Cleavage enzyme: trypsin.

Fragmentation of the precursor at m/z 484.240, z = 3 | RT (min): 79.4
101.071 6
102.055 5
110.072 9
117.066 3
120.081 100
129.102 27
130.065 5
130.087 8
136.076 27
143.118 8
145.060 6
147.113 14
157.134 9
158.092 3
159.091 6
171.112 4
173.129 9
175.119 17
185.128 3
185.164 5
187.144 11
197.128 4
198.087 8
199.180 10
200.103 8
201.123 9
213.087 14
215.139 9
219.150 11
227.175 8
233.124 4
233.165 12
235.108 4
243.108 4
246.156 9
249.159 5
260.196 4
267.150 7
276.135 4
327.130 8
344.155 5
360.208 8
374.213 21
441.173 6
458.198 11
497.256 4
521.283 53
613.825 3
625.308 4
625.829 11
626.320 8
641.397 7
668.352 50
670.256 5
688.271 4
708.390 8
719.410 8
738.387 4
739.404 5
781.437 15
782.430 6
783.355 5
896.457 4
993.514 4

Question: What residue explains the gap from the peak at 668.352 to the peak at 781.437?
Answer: Peak-to-peak difference 113.085; matches leucine or isoleucine (L/I), residue mass 113.084.

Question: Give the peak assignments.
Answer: 175.119 is y1 +R, 246.156 is y2 +A, 374.213 is y3 +Q, 521.283 is y4 +F, 668.352 is y5 +F, 781.437 is y6 +I, 896.457 is y7 +D, 993.514 is y8 +P, 497.256 is y8²⁺, 145.060 is b2 +GS, 344.155 is b4 +AQ, 458.198 is b5 +N, 783.355 is b8 +PDI, 158.092 is y1-NH3, 198.087 is b3-H2O, 327.130 is b4-NH3, 441.173 is b5-NH3, 117.066 is a2, 200.103 is int. AQ, 213.087 is int. PD, 243.108 is int. QN, 276.135 is int. FQ, 101.071 is Q immonium, 120.081 is F immonium

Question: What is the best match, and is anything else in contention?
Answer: GSAQNPDIFFQAR
ID confidence: high